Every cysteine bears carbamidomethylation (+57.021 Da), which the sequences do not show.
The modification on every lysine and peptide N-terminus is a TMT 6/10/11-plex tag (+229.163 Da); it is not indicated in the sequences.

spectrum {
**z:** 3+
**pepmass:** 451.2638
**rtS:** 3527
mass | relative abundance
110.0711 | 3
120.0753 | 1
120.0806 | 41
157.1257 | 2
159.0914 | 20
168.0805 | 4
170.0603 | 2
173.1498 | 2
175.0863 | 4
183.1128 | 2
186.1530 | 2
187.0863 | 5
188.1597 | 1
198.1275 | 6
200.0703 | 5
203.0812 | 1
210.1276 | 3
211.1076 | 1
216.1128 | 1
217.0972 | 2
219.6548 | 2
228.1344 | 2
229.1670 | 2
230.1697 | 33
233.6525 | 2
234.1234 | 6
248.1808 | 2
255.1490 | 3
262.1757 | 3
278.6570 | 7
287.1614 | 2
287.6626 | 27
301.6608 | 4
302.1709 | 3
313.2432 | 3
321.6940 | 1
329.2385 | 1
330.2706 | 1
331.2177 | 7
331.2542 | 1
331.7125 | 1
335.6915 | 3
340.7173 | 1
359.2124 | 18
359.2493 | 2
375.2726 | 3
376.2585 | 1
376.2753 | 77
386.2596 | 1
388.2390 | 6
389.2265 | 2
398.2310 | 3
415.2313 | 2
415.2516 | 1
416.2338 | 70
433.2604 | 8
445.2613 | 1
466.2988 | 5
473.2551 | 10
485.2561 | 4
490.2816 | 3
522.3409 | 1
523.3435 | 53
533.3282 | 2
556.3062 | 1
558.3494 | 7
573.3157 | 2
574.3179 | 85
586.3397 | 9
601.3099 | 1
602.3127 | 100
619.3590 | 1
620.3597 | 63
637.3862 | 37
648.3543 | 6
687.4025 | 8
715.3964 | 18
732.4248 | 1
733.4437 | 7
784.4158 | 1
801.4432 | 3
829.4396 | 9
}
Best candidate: EGWLNFK (prob. 0.99)
Modifications: only the fixed ones; Calculated monoisotopic mass: 1350.7702 Da; Precursor error: -0.4 ppm; Protein: Acyl-coenzyme A synthetase ACSM2, mitochondrial (Acsm2, Q8K0L3); Position in protein: 189-195; Organism: Mus musculus; Residues the ladder does not order: none
Assignments: 120.0806 -> immonium F, 159.0914 -> immonium W, 228.1344 -> int. LN, 230.1697 -> intact tag, 262.1757 -> y2(2+), 331.2177 -> a1, 359.2124 -> b1, 359.2493 -> y1-17, 376.2753 -> y1, 388.2390 -> a2, 416.2338 -> b2, 445.2613 -> p-18(3+), 523.3435 -> y2, 574.3179 -> a3, 602.3127 -> b3, 620.3597 -> y3-17, 637.3862 -> y3, 687.4025 -> a4, 715.3964 -> b4, 733.4437 -> y4-17, 801.4432 -> a5, 829.4396 -> b5

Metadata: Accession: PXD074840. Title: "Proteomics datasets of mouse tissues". organism=Mus musculus. Conditions of this sample: strain: C57BL/6N; sex: male and female mixed in TMT set. The digestion used trypsin. How were the spectra acquired? On Orbitrap Exploris 240, using HCD.